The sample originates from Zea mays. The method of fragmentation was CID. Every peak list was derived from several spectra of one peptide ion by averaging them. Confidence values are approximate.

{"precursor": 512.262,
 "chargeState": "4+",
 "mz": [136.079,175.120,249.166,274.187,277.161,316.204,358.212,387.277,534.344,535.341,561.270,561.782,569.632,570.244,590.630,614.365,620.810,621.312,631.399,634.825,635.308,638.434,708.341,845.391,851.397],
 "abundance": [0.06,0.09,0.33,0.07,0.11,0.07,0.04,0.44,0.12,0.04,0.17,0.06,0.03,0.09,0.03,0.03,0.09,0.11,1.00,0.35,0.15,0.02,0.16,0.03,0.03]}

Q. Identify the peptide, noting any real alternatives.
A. LYILDHHDNFM(+15.99)PFLVR (0.99)

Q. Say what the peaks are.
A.
- y1, 175.12
- y2, 274.19
- y3, 387.28
- y4, 534.34
- y5, 631.40
- y5^2, 316.20
- y14^3, 590.63
- b2, 277.16
- b9^2, 561.27
- b10^2, 634.83
- b11^2, 708.34
- y5-17, 614.37
- a2, 249.17
- int. PFL, 358.21
- Imm-Y, 136.08
- y4 isotope, 535.34

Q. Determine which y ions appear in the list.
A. y1, y2, y3, y4, y5 and y14.